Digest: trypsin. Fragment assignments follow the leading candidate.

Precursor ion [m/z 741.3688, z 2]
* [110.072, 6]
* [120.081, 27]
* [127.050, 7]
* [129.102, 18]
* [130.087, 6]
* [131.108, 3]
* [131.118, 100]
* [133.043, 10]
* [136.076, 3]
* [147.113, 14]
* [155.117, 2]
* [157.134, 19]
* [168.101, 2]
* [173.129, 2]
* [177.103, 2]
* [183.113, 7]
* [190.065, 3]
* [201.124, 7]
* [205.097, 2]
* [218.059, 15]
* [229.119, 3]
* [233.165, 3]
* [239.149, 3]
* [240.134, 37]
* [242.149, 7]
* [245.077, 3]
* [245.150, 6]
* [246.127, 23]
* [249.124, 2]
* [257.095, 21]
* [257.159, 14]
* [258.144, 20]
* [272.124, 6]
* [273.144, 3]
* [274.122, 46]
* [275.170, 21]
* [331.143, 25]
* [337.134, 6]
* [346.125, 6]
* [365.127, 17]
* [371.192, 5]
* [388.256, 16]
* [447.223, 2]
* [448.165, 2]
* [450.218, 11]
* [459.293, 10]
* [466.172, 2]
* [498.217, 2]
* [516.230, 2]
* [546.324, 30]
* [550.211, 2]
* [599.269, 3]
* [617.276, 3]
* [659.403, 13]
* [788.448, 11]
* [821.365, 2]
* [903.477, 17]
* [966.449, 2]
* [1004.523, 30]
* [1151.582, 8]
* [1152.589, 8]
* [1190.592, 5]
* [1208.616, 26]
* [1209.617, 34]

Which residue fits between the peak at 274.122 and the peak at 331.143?
A residue mass of 57.021, that of glycine (G), matches the observed gap of 57.021.

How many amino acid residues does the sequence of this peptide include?
13 residues in total.

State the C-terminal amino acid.
Lysine, K.

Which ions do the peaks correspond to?
F immonium (120.081); y1-H2O (129.102); y1-NH3 (130.087); C(cam) immonium (133.043); y1 (147.113); internal IS-CO (173.129); internal GF-CO (177.103); internal IS-H2O (183.113); internal C(cam)G-CO (190.065); internal IS (201.124); internal GF (205.097); internal C(cam)G (218.059); internal IQ (242.149); internal DE (245.077); a2 (246.127); internal FT (249.124); y2-H2O (257.159); y2-NH3 (258.144); b2 (274.122); y2 (275.170); b3 (331.143); internal TDE (346.125); internal C(cam)GF (365.127); y3 (388.256); y4 (459.293); internal C(cam)GFT (466.172); y5 (546.324); y6 (659.403); y7 (788.448); y8 (903.477); y9 (1004.523); y10 (1151.582); y10 M+1 (1152.589); y11-H2O (1190.592); y11 (1208.616); y11 M+1 (1209.617)

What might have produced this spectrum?
LC(cam)GFTDEISAIQK
Assignment confidence: almost certain